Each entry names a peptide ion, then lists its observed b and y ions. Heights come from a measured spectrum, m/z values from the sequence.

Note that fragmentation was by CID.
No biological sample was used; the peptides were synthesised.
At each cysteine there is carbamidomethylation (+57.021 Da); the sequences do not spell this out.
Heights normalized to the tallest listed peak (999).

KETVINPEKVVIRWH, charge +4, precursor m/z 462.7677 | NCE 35
156.077,54 "y1"
180.100,1 "b3 2+"
204.452,1 "y4 3+"
249.632,2 "y3 2+"
258.145,126 "b2"
270.498,3 "y6 3+"
286.176,6 "b5 2+"
306.174,12 "y4 2+"
313.196,15 "y7 3+"
342.156,34 "y2"
343.198,23 "b6 2+"
347.198,3 "b9 3+"
355.708,59 "y5 2+"
356.210,59 "y8 3+"
359.193,11 "b3"
380.220,2 "b10 3+"
388.561,731 "y9 3+"
391.724,14 "b7 2+"
405.243,77 "y6 2+"
413.243,17 "b11 3+"
426.575,165 "y10 3+"
456.245,26 "b8 2+"
458.261,4 "b4"
469.290,82 "y7 2+"
497.293,43 "y12 3+"
498.257,59 "y3"
502.972,23 "b13 3+"
530.975,228 "y13 3+"
533.811,64 "y8 2+"
564.998,67 "b14 3+"
569.827,16 "b10 2+"
571.345,193 "b5"
573.990,238 "y14 3+"
582.338,999 "y9 2+"
611.341,106 "y4"
619.361,5 "b11 2+"
639.359,163 "y10 2+"
685.388,60 "b6"
695.901,208 "y11 2+"
710.410,76 "y5"
745.436,65 "y12 2+"
782.441,15 "b7"
795.959,5 "y13 2+"
809.478,42 "y6"
860.481,1 "y14 2+"
911.483,9 "b8"
937.573,10 "y7"
1066.616,1 "y8"
1138.647,1 "b10"
1163.668,1 "y9"

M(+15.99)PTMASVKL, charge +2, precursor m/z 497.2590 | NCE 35
245.095,225 "b2"
259.171,2 "y5 2+"
260.197,180 "y2"
324.691,31 "y6 2+"
346.143,37 "b3"
359.265,56 "y3"
375.215,109 "y7 2+"
423.741,101 "y8 2+"
431.712,999 "b8 2+"
446.297,161 "y4"
477.184,86 "b4"
517.334,111 "y5"
548.221,52 "b5"
635.253,51 "b6"
648.375,94 "y6"
734.321,183 "b7"
749.423,205 "y7"
846.475,90 "y8"
862.416,87 "b8"

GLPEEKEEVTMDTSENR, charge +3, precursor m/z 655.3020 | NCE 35
253.122,2 "y4 2+"
268.166,27 "b3"
289.162,92 "y2"
361.159,14 "y6 2+"
392.198,12 "b7 2+"
397.208,58 "b4"
418.204,281 "y3"
426.679,70 "y7 2+"
456.719,56 "b8 2+"
477.203,269 "y8 2+"
505.237,442 "y4"
506.253,311 "b9 2+"
526.251,131 "b5"
556.777,584 "b10 2+"
591.259,181 "y10 2+"
606.284,458 "y5"
622.297,695 "b11 2+"
679.811,251 "b12 2+"
719.828,31 "y12 2+"
721.311,999 "y6"
730.335,633 "b13 2+"
773.851,227 "b14 2+"
838.372,198 "b15 2+"
848.870,56 "y14 2+"
852.352,446 "y7"
895.393,137 "b16 2+"
912.431,75 "b8"
953.399,201 "y8"
1011.499,203 "b9"
1112.547,124 "b10"
1181.510,15 "y10"
1243.588,27 "b11"
1358.614,20 "b12"

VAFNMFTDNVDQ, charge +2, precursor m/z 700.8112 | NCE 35
262.103,235 "y2"
318.181,24 "b3"
361.172,53 "y3"
432.224,45 "b4"
475.215,92 "y4"
563.265,303 "b5"
590.242,180 "y5"
691.289,999 "y6"
710.333,170 "b6"
811.381,119 "b7"
838.358,311 "y7"
926.408,116 "b8"
969.398,88 "y8"
1040.451,78 "b9"
1083.441,63 "y9"
1139.519,603 "b10"
1254.546,462 "b11"

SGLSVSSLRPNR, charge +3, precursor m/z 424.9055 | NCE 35
145.061,34 "b2"
145.085,34 "y2 2+"
175.119,25 "y1"
258.145,132 "b3"
271.662,11 "y4 2+"
328.204,12 "y5 2+"
345.177,65 "b4"
371.720,50 "y6 2+"
386.215,31 "y3"
444.245,49 "b5"
444.251,49 "b9 2+"
464.770,333 "y8 2+"
492.777,4 "b10 2+"
508.286,999 "y9 2+"
531.277,14 "b6"
564.828,532 "y10 2+"
593.339,110 "y11 2+"
618.309,11 "b7"
887.495,1 "b9"

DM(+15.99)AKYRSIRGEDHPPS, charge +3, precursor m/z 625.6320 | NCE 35
203.103,63 "y2"
219.111,1 "y4 2+"
263.070,1 "b2"
300.155,318 "y3"
313.136,1 "b5 2+"
334.107,1 "b3"
341.146,1 "y6 2+"
369.656,1 "y7 2+"
391.187,1 "b6 2+"
437.214,15 "y4"
462.202,1 "b4"
491.245,1 "b8 2+"
504.249,1 "y9 2+"
547.765,7 "y10 2+"
552.241,20 "y5"
569.295,6 "b9 2+"
597.806,11 "b10 2+"
662.327,31 "b11 2+"
681.284,10 "y6"
707.347,5 "y12 2+"
719.841,201 "b12 2+"
738.305,11 "y7"
771.395,22 "y13 2+"
781.366,12 "b6"
788.370,999 "b13 2+"
806.913,7 "y14 2+"
836.897,13 "b14 2+"
868.398,1 "b7"
880.431,1 "y15 2+"
894.406,3 "y8"
981.482,1 "b8"
1094.522,1 "y10"
1137.583,1 "b9"
1194.605,1 "b10"
1438.674,1 "b12"

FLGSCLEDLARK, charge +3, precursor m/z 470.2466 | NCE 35
147.113,3 "y1"
152.111,1 "y2 2+"
187.629,1 "y3 2+"
244.171,15 "y4 2+"
261.160,387 "b2"
301.685,13 "y5 2+"
303.214,4 "y2"
318.181,12 "b3"
366.206,2 "y6 2+"
374.251,13 "y3"
405.213,5 "b4"
422.748,5 "y7 2+"
487.335,21 "y4"
546.279,21 "y9 2+"
574.790,999 "y10 2+"
602.362,17 "y5"
631.332,295 "y11 2+"
631.814,283 "b11 2+"
678.328,4 "b6"
731.405,9 "y6"
807.371,2 "b7"
844.489,4 "y7"
922.398,7 "b8"
1004.519,1 "y8"
1035.482,1 "b9"
1091.551,1 "y9"
1106.519,1 "b10"

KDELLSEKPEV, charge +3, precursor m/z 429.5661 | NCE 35
187.090,26 "b3 2+"
236.642,7 "y4 2+"
244.129,27 "b2"
247.129,14 "y2"
300.174,153 "b5 2+"
301.163,46 "y5 2+"
343.690,94 "b6 2+"
344.679,270 "y6 2+"
373.172,68 "b3"
401.221,178 "y7 2+"
408.211,267 "b7 2+"
472.258,84 "b8 2+"
472.277,84 "y4"
486.256,266 "b4"
520.785,85 "b9 2+"
522.285,74 "y9 2+"
579.798,67 "y10 2+"
585.306,999 "b10 2+"
599.340,195 "b5"
601.319,106 "y5"
686.372,25 "b6"
688.351,223 "y6"
801.435,4 "y7"
815.415,7 "b7"
943.509,1 "b8"
1040.562,1 "b9"